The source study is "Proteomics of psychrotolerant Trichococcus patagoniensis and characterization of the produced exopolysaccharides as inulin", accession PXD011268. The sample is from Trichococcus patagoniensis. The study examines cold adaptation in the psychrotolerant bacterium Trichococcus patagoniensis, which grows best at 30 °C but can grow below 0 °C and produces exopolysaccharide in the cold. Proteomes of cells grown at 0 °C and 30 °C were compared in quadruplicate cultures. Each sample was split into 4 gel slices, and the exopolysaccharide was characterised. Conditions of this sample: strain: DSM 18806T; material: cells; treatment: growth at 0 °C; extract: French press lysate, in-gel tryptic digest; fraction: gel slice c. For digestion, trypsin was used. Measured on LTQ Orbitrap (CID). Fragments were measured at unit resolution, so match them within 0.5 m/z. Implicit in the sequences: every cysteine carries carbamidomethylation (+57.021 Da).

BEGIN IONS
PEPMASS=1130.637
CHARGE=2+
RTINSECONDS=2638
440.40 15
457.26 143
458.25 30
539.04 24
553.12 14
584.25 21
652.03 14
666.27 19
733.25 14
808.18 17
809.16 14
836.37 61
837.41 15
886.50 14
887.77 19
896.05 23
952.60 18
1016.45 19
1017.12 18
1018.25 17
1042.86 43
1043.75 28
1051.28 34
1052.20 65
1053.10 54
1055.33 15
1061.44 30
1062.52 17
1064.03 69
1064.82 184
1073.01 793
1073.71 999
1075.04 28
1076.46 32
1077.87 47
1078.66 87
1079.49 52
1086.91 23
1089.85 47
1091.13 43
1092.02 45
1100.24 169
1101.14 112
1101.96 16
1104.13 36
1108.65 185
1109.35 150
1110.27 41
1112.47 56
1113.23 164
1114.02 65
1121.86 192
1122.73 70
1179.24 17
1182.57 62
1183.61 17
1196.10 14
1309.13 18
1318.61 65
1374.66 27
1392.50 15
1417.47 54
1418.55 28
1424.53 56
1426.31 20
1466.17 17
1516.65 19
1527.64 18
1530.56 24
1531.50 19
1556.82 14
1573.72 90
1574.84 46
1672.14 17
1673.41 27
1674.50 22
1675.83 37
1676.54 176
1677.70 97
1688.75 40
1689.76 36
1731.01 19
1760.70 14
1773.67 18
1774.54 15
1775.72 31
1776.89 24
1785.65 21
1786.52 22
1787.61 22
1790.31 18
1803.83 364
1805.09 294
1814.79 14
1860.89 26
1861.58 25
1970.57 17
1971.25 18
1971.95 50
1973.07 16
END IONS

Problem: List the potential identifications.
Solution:
  DLGALTVGVVTRPFTFEGPKR, probability 99%

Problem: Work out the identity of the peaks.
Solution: y4 (457.26) | y4 isotope (458.25) | y16++ (896.05) | y9-NH3 (1061.44) | y9-NH3 isotope (1062.52) | y20++ (1073.01) | y9 (1078.66) | y9 isotope (1079.49) | precursor-H2O++ (1121.86) | b12 (1182.57) | b12 isotope (1183.61) | y11-NH3 (1318.61) | y14-NH3 (1573.72) | y14-NH3 isotope (1574.84) | b17 (1803.83) | b18 (1860.89)

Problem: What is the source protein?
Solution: Cell division protein FtsZ (ftsZ, A0A2T5IR51), residues 124 to 144.

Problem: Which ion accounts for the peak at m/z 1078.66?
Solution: That peak, m/z 1078.66, is y9: the last 9 residues (PFTFEGPKR), charge 1+.

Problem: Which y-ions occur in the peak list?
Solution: y4, y9, y16 and y20.